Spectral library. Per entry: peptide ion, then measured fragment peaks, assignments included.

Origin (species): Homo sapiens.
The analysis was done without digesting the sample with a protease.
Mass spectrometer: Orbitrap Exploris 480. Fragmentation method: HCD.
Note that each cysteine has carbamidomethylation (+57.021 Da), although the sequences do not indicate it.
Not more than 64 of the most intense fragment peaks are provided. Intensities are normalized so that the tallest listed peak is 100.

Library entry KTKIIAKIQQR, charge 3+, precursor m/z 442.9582
110.072 14
111.092 13
112.113 13
113.107 33
115.087 24
118.087 17
125.108 11
127.087 31
127.124 14
129.102 96
130.087 11
132.066 16
138.092 12
141.102 23
143.082 9
146.082 10
153.103 12
155.118 20
156.078 11
175.119 16 y1
185.129 11
190.109 8
190.145 20
204.124 18
210.149 9
221.085 9
230.151 10 b2
239.096 16
246.171 9
264.181 13
316.172 10
332.227 8
382.232 23
393.275 9
398.278 8
405.277 8
407.281 11
411.269 10
412.278 8
413.292 17
421.286 11
424.791 26
425.233 54
425.296 26
425.780 11
426.258 40
428.298 11
428.776 11 y7 2+
430.963 11
431.235 14 y3
433.296 12
433.802 100
436.630 28
436.974 31
437.287 50 precursor-NH3 3+
437.628 11
485.314 15 y8 2+
544.322 28 y4
549.364 14 y9 2+
599.886 9 y10 2+
672.419 14 y5
743.454 26 y6
856.541 19 y7
969.621 9 y8
Confidence: 99%

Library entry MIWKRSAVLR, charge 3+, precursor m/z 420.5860
112.076 1
112.087 1 R-NH3 immonium
115.087 2
116.071 1
129.102 6
141.102 3
147.102 1
158.095 1
159.092 9 W immonium
170.060 2
172.116 18
175.119 13 y1
217.137 42 a2
245.132 3 b2
271.177 1 y2-NH3
272.176 2
288.203 1 y2
298.154 2
339.213 2 y8 3+
351.225 4 y6 2+
371.242 2
376.905 3 y9 3+
398.911 1
402.208 3
403.261 1
404.586 1
406.758 3 y7-NH3 2+
411.755 2
415.273 14 y7 2+
458.309 1 y4
477.288 1
491.285 2
499.799 9 y8-NH3 2+
508.231 1
508.312 100 y8 2+
545.341 5 y5
552.824 2
556.342 4 y9-NH3 2+
564.854 43 y9 2+
569.846 5
684.413 4 y6-NH3
728.420 2
812.508 3 y7-NH3
841.504 4
954.592 1
Confidence: 99%

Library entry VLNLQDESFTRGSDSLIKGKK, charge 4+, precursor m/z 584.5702
110.071 5
120.081 7 F immonium
129.102 61 y1-H2O
130.086 7 y1-NH3
131.118 9
136.076 7
141.102 7
147.113 9 y1
155.118 8
183.113 18
185.165 100 a2
186.124 9 int. KG
200.139 71 int. LN-CO
211.108 7
213.160 41 b2
217.082 5 int. ES
225.123 4
228.135 35 int. LN
233.132 4
242.150 8 int. LQ
244.093 4 int. QD
314.219 9 y3-H2O
327.203 22 b3
332.230 18 y3
339.166 4
341.219 6 int. LNL
356.193 5 int. NLQ
387.267 6 y7 2+
460.325 14 y4
471.275 4
556.359 6
573.410 8 y5
578.291 4
589.980 8 y16 3+
620.989 10
626.663 23
626.994 38
632.666 5 y17 3+
645.382 8 y12 2+
670.365 7 y18 3+
673.688 6
697.026 4
702.709 4
718.917 12 y13 2+
753.430 4 y14-H2O 2+
753.911 5
762.433 30 y14 2+
773.529 8 y7
778.430 5
811.412 8
817.947 7 y15-H2O 2+
820.417 4
826.953 25 y15 2+
866.936 7
875.455 15 y16-H2O 2+
884.467 81 y16 2+
930.981 5
939.491 13 y17-H2O 2+
939.986 36 y17-NH3 2+
948.496 57 y17 2+
953.488 6
1005.038 8 y18 2+
1010.030 22
1436.682 6
Confidence: 99%

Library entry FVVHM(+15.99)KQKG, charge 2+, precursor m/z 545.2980
110.071 23 H immonium
120.081 65 F immonium
129.102 43
166.061 4
187.108 8 y2-NH3
204.134 30 y2
209.140 5 int. VH-CO
219.149 100 a2
221.104 4
237.135 13 int. VH
239.150 7
240.135 8
247.144 71 b2
276.138 7 int. M(+15.99)K
285.102 4 int. HM(+15.99)
303.180 7
314.183 4 y3-H2O
315.166 7 y3-NH3
332.189 8
335.178 7
340.696 21 y6-CH4SO 2+
349.199 4
352.714 7
364.186 4
372.695 23 y6 2+
384.168 4 int. VHM(+15.99)
384.714 6
390.230 21 y7-CH4SO 2+
404.195 4 int. M(+15.99)KQ
413.195 5 int. HM(+15.99)K
413.716 4 y7-NH3 2+
422.229 28 y7 2+
439.764 7 y8-CH4SO 2+
455.276 8 a4
460.291 11 y4
468.292 5
471.763 11 y8 2+
475.783 9
483.274 9 b4
504.785 8
507.782 7 b8 2+
512.265 4 int. VHM(+15.99)K
513.298 41 precursor-CH4SO 2+
532.292 4 int. M(+15.99)KQK
536.784 5 precursor-NH3 2+
543.326 16 y5-CH4SO
576.326 5
605.354 6
607.324 18 y5
630.304 5 b5
640.322 5
669.351 6
680.384 26 y6-CH4SO
694.404 5 b6-CH4SO
704.423 6
744.383 30 y6
758.403 5 b6
768.421 6
779.454 25 y7-CH4SO
804.451 7
822.463 7 b7-CH4SO
843.451 26 y7
868.452 5 b7-H2O
886.461 4 b7
Confidence: 99%

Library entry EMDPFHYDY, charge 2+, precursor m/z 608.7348
110.071 65 H immonium
119.049 4
120.081 8 F immonium
129.102 19
132.102 3
136.076 71 Y immonium
138.066 5
165.054 23
167.082 100
182.081 44 y1
185.092 59
195.076 4
214.109 4
215.085 33
217.134 5
233.095 48 a2
233.145 6
243.080 37 b2-H2O
247.075 5 int. MD
251.103 8
257.139 4 int. FH-CO
261.090 5 b2
262.155 4
273.135 9 int. HY-CO
275.071 4
279.098 10 y2-H2O
285.135 16 int. FH
297.108 10 y2
301.130 20 int. HY
313.130 5
330.121 5
330.643 23
347.150 10
358.108 12 b3-H2O
382.188 38 int. PFH
398.140 7
416.157 24 int. HYD
421.180 19 y6 2+
448.198 7 int. FHY
455.161 4 b4-H2O
469.219 9
476.193 11
497.214 14 int. DPFH
517.254 6
545.252 12 int. PFHY
563.223 11 int. FHYD
573.206 3
579.217 4 y4-H2O
590.306 5
591.335 4
597.231 34 y4
632.283 6
660.278 44 int. PFHYD
678.288 3
711.288 7
739.283 8 b6-H2O
744.298 10 y5
754.285 4
775.306 10
823.335 4 y6-H2O
841.350 32 y6
841.520 24
956.376 14 y7
1017.376 15 b8-H2O
Confidence: 99%

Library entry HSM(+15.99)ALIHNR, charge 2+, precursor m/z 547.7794
110.071 100 H immonium
112.087 2 R-NH3 immonium
129.102 23
138.067 3
141.102 2
152.082 2
155.094 2
156.077 2
175.119 8 y1
179.094 4
180.078 3
186.123 1
195.087 2
197.104 7 a2
207.088 2 b2-H2O
225.098 28 b2
226.155 3
260.115 3
283.176 1
289.161 4 y2
290.124 2
306.110 2 int. SM(+15.99)A
372.132 1 b3
409.196 3 y3-NH3
426.221 8 y3
427.218 1 y7-NH3 2+
443.168 2 b4
447.253 3 y8-CH4SO 2+
479.248 4 y8 2+
491.771 2
492.260 2 b5-CH4SO
498.263 4
502.266 2
506.776 24
511.328 1
515.305 3
515.782 29 precursor-CH4SO 2+
519.330 1
522.276 1 y4-NH3
528.254 2
529.332 11
530.251 1
530.352 4
538.371 3
538.769 15 precursor-H2O 2+
538.859 3
539.286 14
556.252 2 b5
605.336 2
652.389 8 y5
669.340 2 b6
723.427 16 y6
779.435 3
789.432 2
806.464 27 y7-CH4SO
870.463 8 y7
875.479 3
876.475 3
893.496 38 y8-CH4SO
903.482 8
939.479 1 y8-H2O
940.464 1 y8-NH3
957.493 15 y8
967.464 2
Confidence: 99%